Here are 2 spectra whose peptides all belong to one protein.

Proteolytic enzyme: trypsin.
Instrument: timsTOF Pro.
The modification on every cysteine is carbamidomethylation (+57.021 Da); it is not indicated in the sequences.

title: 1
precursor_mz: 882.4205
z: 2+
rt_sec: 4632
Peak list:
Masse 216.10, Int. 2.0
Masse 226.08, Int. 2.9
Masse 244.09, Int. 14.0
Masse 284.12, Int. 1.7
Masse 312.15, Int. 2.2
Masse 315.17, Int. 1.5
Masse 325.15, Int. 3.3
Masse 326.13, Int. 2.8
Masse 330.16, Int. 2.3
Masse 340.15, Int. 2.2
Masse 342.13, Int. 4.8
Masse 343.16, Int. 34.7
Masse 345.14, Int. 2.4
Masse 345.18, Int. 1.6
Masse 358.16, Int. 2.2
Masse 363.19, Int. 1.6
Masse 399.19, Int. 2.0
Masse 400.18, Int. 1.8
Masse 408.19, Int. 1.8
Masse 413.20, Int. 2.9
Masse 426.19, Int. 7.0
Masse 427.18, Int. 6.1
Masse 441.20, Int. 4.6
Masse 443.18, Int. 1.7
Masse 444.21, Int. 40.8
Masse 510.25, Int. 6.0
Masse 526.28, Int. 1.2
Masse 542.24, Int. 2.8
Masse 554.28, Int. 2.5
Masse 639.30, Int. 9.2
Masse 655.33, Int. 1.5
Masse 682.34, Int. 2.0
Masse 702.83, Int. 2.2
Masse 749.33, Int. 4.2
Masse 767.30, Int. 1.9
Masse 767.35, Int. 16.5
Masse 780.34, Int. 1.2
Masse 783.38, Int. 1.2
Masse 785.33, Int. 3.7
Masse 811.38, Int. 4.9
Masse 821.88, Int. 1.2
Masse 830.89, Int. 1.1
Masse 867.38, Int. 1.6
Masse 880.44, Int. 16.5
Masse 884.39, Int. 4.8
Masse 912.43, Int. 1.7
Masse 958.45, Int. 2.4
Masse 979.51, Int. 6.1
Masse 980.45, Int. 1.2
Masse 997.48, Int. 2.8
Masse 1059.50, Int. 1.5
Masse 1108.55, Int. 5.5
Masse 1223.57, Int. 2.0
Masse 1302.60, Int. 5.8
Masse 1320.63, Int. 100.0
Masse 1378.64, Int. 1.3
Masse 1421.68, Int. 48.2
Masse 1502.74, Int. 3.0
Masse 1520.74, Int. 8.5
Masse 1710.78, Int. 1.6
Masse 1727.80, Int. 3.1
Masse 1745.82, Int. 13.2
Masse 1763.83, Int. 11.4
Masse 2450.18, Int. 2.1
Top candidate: NEVTPDEVIQEFESK
Chance of being right: 99%
Fragment annotation: 363.19 is y3, 510.25 is y4, 639.30 is y5, 767.35 is y6, 880.44 is y7, 979.51 is y8, 1108.55 is y9, 1223.57 is y10, 1320.63 is y11, 1421.68 is y12, 1520.74 is y13, 244.09 is b2, 343.16 is b3, 444.21 is b4, 785.33 is b7, 884.39 is b8, 997.48 is b9, 345.18 is y3-H2O, 1302.60 is y11-H2O, 702.83 is y12-NH3 2+, 1502.74 is y13-H2O, 226.08 is b2-H2O, 325.15 is b3-H2O, 326.13 is b3-NH3, 426.19 is b4-H2O, 427.18 is b4-NH3, 867.38 is b8-NH3, 980.45 is b9-NH3, 216.10 is a2, 315.17 is a3, 1763.83 is precursor, 312.15 is int EVT-H2O, 330.16 is int EVT, 342.13 is int PDE, 413.20 is int VTPD, 441.20 is int PDEV, 443.18 is int TPDE, 554.28 is int PDEVI, 682.34 is int PDEVIQ

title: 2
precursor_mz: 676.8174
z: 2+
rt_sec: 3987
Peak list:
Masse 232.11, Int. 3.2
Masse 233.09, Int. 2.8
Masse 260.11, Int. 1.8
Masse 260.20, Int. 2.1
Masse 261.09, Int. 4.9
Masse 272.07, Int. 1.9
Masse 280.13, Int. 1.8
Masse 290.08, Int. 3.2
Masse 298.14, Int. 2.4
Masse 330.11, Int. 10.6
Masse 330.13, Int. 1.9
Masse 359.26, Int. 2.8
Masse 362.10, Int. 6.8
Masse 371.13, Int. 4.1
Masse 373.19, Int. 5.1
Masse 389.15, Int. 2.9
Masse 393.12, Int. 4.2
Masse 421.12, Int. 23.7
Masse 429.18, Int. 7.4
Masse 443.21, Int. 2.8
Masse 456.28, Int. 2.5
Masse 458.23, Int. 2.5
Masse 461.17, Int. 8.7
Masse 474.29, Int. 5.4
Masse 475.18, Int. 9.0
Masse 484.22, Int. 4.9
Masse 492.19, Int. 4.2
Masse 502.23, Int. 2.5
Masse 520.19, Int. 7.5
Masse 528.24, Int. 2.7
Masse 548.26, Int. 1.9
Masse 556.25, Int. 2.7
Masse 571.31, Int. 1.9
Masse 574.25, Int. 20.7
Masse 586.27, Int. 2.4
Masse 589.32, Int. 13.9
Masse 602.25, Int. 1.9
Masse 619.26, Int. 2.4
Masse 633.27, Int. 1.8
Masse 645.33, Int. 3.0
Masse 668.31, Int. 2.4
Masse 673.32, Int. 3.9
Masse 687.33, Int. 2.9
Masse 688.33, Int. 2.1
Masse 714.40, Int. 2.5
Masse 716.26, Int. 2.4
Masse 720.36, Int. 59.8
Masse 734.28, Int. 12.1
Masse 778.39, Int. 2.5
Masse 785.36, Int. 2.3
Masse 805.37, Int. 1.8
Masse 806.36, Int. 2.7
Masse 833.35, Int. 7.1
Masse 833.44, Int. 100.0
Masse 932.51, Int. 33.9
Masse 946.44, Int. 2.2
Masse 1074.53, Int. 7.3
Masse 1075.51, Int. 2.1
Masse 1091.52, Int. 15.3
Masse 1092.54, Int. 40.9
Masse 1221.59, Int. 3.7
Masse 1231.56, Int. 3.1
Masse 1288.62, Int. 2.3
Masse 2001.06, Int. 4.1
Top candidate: MECVLMDDVIK
Chance of being right: 99%
Fragment annotation: 260.20 is y2, 474.29 is y4, 589.32 is y5, 720.36 is y6, 833.44 is y7, 932.51 is y8, 1092.54 is y9, 1221.59 is y10, 261.09 is b2, 421.12 is b3, 520.19 is b4, 633.27 is b5, 456.28 is y4-H2O, 571.31 is y5-H2O, 1074.53 is y9-H2O, 1075.51 is y9-NH3, 233.09 is a2, 393.12 is a3, 492.19 is a4, 232.11 is int CV-CO, 260.11 is int CV, 272.07 is int EC-H2O, 290.08 is int EC, 330.13 is int DDV, 362.10 is int MDD, 371.13 is int ECV-H2O, 373.19 is int CVL, 389.15 is int ECV, 443.21 is int DDVI, 461.17 is int MDDV, 475.18 is int LMDD, 502.23 is int ECVL

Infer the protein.
Apolipoprotein M (LOC113120064, A0A6P6RJ17, Carassius auratus).

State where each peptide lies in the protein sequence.
NEVTPDEVIQEFESK (152-166), MECVLMDDVIK (167-177).

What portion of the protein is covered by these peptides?
26 of 191 residues; coverage 14%.